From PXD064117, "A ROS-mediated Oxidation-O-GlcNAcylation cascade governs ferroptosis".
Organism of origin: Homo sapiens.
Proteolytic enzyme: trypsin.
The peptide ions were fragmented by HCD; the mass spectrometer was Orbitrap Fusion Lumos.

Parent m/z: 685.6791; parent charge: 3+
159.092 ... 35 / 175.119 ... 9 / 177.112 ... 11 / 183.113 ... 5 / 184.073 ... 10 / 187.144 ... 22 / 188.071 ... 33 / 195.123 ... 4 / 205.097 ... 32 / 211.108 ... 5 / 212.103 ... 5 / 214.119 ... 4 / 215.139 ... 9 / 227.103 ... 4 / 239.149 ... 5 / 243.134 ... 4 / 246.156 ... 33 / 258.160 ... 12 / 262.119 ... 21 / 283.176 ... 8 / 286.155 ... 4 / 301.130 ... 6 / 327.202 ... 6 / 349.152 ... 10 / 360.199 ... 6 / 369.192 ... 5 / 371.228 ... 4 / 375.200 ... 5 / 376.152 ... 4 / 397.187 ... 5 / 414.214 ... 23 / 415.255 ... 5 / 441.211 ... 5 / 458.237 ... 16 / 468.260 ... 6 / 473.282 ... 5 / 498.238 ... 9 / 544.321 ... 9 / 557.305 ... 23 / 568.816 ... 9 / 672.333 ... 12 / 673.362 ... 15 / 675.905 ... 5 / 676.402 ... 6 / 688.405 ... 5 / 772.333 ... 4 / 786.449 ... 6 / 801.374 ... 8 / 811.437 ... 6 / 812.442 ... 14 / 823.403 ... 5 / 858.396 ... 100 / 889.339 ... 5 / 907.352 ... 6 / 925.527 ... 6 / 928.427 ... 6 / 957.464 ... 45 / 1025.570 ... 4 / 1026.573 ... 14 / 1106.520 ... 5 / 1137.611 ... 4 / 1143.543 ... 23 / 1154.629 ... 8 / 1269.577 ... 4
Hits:
  LGLTM[Oxidation]QYPEGYLEALANR 0.90
Modified residues: oxidation on M5
Formula: C91H143N23O29S
Monoisotopic mass: 2054.0143 Da
Precursor error: +0.6 ppm
Protein match: E3 ubiquitin-protein ligase UHRF1 (UHRF1, Q96T88)
Residues the ladder does not order: L1-Y7, P8-G10, A16-N17
Annotated peaks:
159.092 ... 35 ? / 175.119 ... 9 y1 / 177.112 ... 11 ? / 183.113 ... 5 ? / 184.073 ... 10 ? / 187.144 ... 22 ? / 188.071 ... 33 ? / 195.123 ... 4 ? / 205.097 ... 32 ? / 211.108 ... 5 ? / 212.103 ... 5 ? / 214.119 ... 4 ? / 215.139 ... 9 ? / 227.103 ... 4 ? / 239.149 ... 5 ? / 243.134 ... 4 ? / 246.156 ... 33 ? / 258.160 ... 12 ? / 262.119 ... 21 ? / 283.176 ... 8 ? / 286.155 ... 4 ? / 301.130 ... 6 ? / 327.202 ... 6 ? / 349.152 ... 10 ? / 360.199 ... 6 y3 / 369.192 ... 5 ? / 371.228 ... 4 ? / 375.200 ... 5 ? / 376.152 ... 4 ? / 397.187 ... 5 ? / 414.214 ... 23 ? / 415.255 ... 5 ? / 441.211 ... 5 ? / 458.237 ... 16 ? / 468.260 ... 6 ? / 473.282 ... 5 y4 / 498.238 ... 9 ? / 544.321 ... 9 y5 / 557.305 ... 23 ? / 568.816 ... 9 ? / 672.333 ... 12 ? / 673.362 ... 15 y6 / 675.905 ... 5 ? / 676.402 ... 6 ? / 688.405 ... 5 ? / 772.333 ... 4 ? / 786.449 ... 6 y7 / 801.374 ... 8 ? / 811.437 ... 6 ? / 812.442 ... 14 ? / 823.403 ... 5 b7 / 858.396 ... 100 ? / 889.339 ... 5 ? / 907.352 ... 6 ? / 925.527 ... 6 ? / 928.427 ... 6 ? / 957.464 ... 45 ? / 1025.570 ... 4 ? / 1026.573 ... 14 ? / 1106.520 ... 5 b10 / 1137.611 ... 4 ? / 1143.543 ... 23 ? / 1154.629 ... 8 ? / 1269.577 ... 4 b11